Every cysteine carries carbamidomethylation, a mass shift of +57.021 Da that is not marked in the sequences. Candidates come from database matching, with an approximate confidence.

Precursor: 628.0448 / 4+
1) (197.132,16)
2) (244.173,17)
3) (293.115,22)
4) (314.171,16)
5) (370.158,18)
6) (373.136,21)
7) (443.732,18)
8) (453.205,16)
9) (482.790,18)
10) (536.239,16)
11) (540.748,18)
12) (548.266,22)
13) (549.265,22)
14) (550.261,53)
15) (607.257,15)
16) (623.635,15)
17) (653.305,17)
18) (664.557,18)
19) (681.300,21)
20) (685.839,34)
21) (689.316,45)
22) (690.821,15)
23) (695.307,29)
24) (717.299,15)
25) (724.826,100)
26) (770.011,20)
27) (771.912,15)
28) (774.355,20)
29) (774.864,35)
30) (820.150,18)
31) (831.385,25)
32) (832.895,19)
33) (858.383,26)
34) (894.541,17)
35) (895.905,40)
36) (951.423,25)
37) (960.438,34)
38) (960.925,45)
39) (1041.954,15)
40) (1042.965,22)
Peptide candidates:
1. AIELYEENVAEDFKGNHPYDR | 99%
Precursor error: -2.2 ppm
Explained intensity: 46%
Bond coverage: 11 of 20
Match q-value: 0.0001
Precursor neutral mass: 2508.150 Da
Order taken from the database: A1-E3, E11-K14, G15-H17, Y19-R21
Peaks accounted for:
1) (197.132,16) "?"
2) (244.173,17) "?"
3) (293.115,22) "int. YE"
4) (314.171,16) "b3"
5) (370.158,18) "?"
6) (373.136,21) "int. EEN"
7) (443.732,18) "?"
8) (453.205,16) "y3"
9) (482.790,18) "?"
10) (536.239,16) "?"
11) (540.748,18) "?"
12) (548.266,22) "?"
13) (549.265,22) "?"
14) (550.261,53) "y4"
15) (607.257,15) "?"
16) (623.635,15) "?"
17) (653.305,17) "?"
18) (664.557,18) "?"
19) (681.300,21) "?"
20) (685.839,34) "?"
21) (689.316,45) "y11++"
22) (690.821,15) "?"
23) (695.307,29) "?"
24) (717.299,15) "?"
25) (724.826,100) "y12++"
26) (770.011,20) "?"
27) (771.912,15) "?"
28) (774.355,20) "y13++"
29) (774.864,35) "?"
30) (820.150,18) "?"
31) (831.385,25) "y14++"
32) (832.895,19) "?"
33) (858.383,26) "y7"
34) (894.541,17) "?"
35) (895.905,40) "y15++"
36) (951.423,25) "y16-H2O++"
37) (960.438,34) "y16++"
38) (960.925,45) "?"
39) (1041.954,15) "y17++"
40) (1042.965,22) "?"

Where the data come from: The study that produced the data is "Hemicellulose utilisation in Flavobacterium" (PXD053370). Taxonomy: Flavobacterium sp. F52. Conditions of this sample: strain: DSM2064 (UW101); material: whole cells; medium: minimal A medium with xyloglucan. The digest was prepared with trypsin. Recorded on Orbitrap Fusion.